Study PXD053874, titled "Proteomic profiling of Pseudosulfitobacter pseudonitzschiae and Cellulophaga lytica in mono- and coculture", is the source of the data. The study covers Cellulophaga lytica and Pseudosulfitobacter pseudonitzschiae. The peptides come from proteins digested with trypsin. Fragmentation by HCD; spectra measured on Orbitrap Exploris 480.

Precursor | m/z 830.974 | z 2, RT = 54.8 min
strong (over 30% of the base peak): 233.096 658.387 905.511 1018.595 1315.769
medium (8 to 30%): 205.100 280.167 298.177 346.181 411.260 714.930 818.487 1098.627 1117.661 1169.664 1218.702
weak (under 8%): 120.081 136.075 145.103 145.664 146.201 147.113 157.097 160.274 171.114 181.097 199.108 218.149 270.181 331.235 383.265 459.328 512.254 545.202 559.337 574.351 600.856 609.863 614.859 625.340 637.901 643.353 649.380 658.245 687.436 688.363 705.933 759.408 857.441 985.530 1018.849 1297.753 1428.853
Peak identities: 147.113 [y1]; 218.149 [y2]; 331.235 [y3]; 459.328 [y4]; 574.351 [y5]; 687.436 [y6]; 818.487 [y7]; 905.511 [y8]; 1018.595 [y9]; 1117.661 [y10]; 559.337 [y10 2+]; 1218.702 [y11]; 609.863 [y11 2+]; 1315.769 [y12]; 658.387 [y12 2+]; 1428.853 [y13]; 714.930 [y13 2+]; 233.096 [b2]; 346.181 [b3]; 643.353 [b6]; 600.856 [y11-H2O 2+]; 1297.753 [y12-H2O]; 649.380 [y12-H2O 2+]; 705.933 [y13-H2O 2+]; 625.340 [b6-H2O]; 205.100 [a2]; 171.114 [int(PT-CO)]; 181.097 [int(PT-H2O)]; 199.108 [int(PT)]; 280.167 [int(PTV-H2O)]; 298.177 [int(PTV)]; 411.260 [int(LPTV)]
Match: TMLPTVISMLDKLAK [99%]
Mods: none
Elemental formula: C74H133N17O21S2
Calculated monoisotopic mass: 1659.9303 Da
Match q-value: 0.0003
Species: Cellulophaga lytica
Precursor neutral mass: 1659.933 Da
Order not fixed by the main ion series: T1-M2